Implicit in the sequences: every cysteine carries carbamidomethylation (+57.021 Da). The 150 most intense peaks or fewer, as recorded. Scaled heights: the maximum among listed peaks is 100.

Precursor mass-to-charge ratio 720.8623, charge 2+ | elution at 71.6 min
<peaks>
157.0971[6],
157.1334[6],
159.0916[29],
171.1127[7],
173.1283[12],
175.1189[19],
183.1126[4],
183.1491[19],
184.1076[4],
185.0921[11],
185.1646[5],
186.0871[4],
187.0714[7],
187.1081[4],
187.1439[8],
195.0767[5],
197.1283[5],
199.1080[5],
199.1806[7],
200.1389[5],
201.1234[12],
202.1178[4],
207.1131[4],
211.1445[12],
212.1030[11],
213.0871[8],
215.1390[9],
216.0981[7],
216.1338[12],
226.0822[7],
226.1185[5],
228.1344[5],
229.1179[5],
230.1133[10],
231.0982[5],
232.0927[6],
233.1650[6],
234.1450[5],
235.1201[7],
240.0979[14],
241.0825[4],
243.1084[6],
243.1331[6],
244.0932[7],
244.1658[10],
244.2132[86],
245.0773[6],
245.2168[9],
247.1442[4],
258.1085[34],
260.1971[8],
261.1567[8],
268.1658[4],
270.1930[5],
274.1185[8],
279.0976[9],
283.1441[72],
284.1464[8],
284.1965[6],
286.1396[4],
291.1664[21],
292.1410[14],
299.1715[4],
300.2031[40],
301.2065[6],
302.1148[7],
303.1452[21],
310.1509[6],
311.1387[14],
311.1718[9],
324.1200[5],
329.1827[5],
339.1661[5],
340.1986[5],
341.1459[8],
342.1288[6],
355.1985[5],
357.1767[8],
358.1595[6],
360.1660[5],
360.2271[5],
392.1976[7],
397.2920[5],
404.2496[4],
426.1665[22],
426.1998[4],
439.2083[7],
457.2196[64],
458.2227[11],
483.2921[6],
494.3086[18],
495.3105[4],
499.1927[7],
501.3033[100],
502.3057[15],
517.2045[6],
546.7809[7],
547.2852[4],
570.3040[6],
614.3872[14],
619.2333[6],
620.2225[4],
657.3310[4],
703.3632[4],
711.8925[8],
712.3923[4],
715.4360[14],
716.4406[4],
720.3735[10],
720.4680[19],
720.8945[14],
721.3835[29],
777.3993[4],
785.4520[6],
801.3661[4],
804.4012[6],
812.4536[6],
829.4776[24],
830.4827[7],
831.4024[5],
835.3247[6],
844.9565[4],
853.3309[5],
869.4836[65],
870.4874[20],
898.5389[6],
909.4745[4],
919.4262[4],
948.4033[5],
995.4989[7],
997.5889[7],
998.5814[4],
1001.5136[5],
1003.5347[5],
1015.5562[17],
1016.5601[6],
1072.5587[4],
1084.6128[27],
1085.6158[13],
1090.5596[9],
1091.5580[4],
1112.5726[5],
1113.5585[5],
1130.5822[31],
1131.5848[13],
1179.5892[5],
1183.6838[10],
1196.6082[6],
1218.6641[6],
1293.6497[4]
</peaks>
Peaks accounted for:
  234.15 y2
  291.17 y3
  404.25 y4
  501.30 y5
  614.39 y6
  715.44 y7
  829.48 y8
  1015.56 y9
  1130.58 y10
  1293.65 y11
  311.14 b2
  426.17 b3
  216.13 y2-H2O
  483.29 y5-H2O
  812.45 y8-NH3
  1112.57 y10-H2O
  1113.56 y10-NH3
  283.14 a2
  268.17 int PIG
  311.17 int NTL-H2O
  329.18 int NTL
  355.20 int PIGS
  517.20 int DWNT
  159.09 imm W
  284.15 a2 13C
  502.31 y5 13C
  716.44 y7 13C
  830.48 y8 13C
  1016.56 y9 13C
  1131.58 y10 13C
Rank 1: FYDWNTLPIGSK
Assignment confidence: almost certain, 99%
Also possible: none found
Modifications: none; Molecular formula: C69H97N15O19; Mass error: +1.1 ppm; Share of listed intensity explained: 30%; Bond coverage: 10 of 11; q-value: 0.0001; Protein: Villidin, putative (EHI_021270, C4M042); Residues whose order the peaks leave open: S11-K12

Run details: Species sampled: Entamoeba histolytica HM-1:IMSS. Protease: trypsin. The instrument in this experiment was Orbitrap Fusion Lumos.